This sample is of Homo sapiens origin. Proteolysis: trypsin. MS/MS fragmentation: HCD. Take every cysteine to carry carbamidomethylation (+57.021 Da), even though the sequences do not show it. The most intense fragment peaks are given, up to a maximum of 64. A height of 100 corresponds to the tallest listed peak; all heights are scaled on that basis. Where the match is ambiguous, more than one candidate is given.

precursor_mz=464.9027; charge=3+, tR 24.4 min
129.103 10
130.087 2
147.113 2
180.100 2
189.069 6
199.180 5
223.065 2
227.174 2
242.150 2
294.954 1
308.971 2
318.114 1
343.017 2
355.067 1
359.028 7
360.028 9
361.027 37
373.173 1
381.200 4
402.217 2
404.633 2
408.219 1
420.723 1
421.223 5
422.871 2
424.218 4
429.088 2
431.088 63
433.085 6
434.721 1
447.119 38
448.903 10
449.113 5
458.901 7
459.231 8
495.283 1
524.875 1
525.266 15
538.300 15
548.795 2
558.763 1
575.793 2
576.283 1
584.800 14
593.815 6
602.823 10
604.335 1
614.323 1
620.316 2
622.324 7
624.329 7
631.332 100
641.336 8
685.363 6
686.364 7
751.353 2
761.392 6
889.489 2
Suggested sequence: MGESVKHVTGGYK
How sure: 0.99
Molecular formula: C60H97N17O19S | Share of listed intensity explained: 47% | Species: Homo sapiens | Measured neutral mass: 1391.686 Da | Order not shown by the fragments: S4-V5, G10-Y12
Interpreted peaks: y_1 = 147.113, y_4 = 424.218, y_5 = 525.266, y_6 = 624.329, y_7 = 761.392, y_7++ = 381.200, y_8 = 889.489, y_10++ = 538.300, y_11++ = 602.823, y_11+++ = 402.217, y_12++ = 631.332, y_12+++ = 421.223, b_2 = 189.069, b_3 = 318.114, b_8++ = 434.721, y_1-H2O = 129.103, y_1-NH3 = 130.087, y_11-H2O++ = 593.815, y_12-H2O++ = 622.324, b_7-H2O = 751.353, precursor-H2O+++ = 458.901, precursor-NH3+++ = 459.231, internal GESV = 373.173